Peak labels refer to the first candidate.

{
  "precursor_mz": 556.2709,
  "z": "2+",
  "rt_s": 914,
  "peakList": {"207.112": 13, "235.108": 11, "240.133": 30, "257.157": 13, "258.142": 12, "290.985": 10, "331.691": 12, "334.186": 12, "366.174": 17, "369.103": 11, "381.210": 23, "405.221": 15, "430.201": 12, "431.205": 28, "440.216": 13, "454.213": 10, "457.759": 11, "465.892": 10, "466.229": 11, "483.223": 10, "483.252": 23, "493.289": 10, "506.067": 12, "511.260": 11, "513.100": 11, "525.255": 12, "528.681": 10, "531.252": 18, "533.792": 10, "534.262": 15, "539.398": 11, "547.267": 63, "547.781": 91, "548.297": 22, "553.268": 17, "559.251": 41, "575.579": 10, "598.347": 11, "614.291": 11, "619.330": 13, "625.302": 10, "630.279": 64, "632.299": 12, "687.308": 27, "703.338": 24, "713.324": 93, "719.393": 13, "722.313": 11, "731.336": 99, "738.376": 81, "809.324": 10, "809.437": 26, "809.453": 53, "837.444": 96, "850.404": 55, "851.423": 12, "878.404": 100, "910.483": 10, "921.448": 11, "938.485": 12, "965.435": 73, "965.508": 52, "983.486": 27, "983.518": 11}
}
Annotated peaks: b6^2 at 366.174, y3 at 381.210, b3 at 430.201, b8^2 at 483.223, a4 at 531.252, parent-H2O^2 at 547.267, b4 at 559.251, b5 at 630.279, a6 at 703.338, b6-H2O at 713.324, b6 at 731.336, a7 at 850.404, b7 at 878.404, b8 at 965.435
Suggested sequence: RTD[Carbamidomethyl]EATFSK
Probability correct: 20%
Other contenders: [Carbamidomethyl]-RTDEATFSK (confidence 10%)
Neutral mass: 1110.527 Da

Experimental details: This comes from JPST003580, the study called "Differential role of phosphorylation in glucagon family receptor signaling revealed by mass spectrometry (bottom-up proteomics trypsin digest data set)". Species of origin: Homo sapiens. Sample details: strain: FreeStyle 293-F; material: cells; treatment: biotinylated GCGR agonist; dose: 1 µM; time: 10 min. Digestion of the proteins employed trypsin.